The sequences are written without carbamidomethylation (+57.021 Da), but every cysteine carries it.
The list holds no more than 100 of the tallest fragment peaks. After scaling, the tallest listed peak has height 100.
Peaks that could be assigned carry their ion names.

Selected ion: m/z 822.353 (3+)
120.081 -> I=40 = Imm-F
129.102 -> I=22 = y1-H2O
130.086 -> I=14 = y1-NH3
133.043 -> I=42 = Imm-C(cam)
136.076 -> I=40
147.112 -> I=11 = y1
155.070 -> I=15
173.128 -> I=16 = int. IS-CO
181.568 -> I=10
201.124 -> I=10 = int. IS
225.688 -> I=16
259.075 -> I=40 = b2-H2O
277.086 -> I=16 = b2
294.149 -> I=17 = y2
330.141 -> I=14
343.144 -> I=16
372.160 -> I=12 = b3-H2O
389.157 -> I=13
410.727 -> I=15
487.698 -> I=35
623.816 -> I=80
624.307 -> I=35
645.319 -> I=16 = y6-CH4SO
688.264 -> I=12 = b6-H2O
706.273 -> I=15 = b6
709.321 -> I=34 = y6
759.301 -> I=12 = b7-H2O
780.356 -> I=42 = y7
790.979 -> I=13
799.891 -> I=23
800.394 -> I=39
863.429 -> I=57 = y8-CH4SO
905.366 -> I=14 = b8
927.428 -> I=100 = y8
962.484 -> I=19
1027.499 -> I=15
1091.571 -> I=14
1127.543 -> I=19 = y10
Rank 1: EM(+15.99)ISNDAQCLCTVFANSDVM(+15.99)K (90%)
Mods: oxidation on M2 and oxidation on M20; Elemental formula: C99H161N27O38S4; Calculated mass: 2464.0379 Da; Cleavages seen: 9 of 20; Measured neutral mass: 2464.037 Da

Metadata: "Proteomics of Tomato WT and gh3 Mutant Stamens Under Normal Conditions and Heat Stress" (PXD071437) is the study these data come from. Sample organism: Solanum lycopersicum. Conditions of this sample: strain: Micro-Tom; material: stamens from 10 mm floral buds. Protease for the digest: trypsin. Instrument for these spectra: Q Exactive.